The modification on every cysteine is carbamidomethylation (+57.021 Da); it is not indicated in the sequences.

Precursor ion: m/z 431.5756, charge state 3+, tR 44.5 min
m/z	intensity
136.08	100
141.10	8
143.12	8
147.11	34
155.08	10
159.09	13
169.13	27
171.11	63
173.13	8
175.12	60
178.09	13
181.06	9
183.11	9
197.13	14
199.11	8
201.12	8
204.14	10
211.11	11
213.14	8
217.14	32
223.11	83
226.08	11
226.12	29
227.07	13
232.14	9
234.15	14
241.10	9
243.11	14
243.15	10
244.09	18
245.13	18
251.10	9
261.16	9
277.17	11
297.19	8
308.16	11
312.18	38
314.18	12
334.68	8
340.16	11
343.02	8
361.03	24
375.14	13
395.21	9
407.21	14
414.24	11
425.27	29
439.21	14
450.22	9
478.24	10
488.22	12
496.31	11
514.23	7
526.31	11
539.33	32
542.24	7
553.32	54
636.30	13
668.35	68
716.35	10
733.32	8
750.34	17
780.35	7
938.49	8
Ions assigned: 175.12 [y1 +R] | 312.18 [y2 +H] | 425.27 [y3 +I] | 213.14 [y3 2+] | 496.31 [y4 +A] | 553.32 [y5 +G] | 277.17 [y5 2+] | 668.35 [y6 +D] | 334.68 [y6 2+] | 938.49 [y10] | 243.11 [int. AGGG] | 244.09 [int. DGA] | 314.18 [int. KAGG]
Candidate: [Acetyl]-LKAGGGVDGAIHR (probable, 85%)
Elemental formula: C55H93N19O17 | Error: +4.1 ppm | Bonds covered: 7 of 12 | Protein: LRP16 protein (732954, Q1HPZ5) | Location: 134-146 | Observed mass: 1291.705 Da | Order not fixed by the main ion series: L1-A3, G4-V7

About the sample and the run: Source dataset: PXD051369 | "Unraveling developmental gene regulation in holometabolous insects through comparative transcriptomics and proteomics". Sample: Bombyx mori. Experimental condition: material: whole animal; time: egg, freshly laid (white); stage: egg. The enzyme used for digestion was trypsin. MS instrument: Orbitrap Exploris 480 | fragmentation: HCD.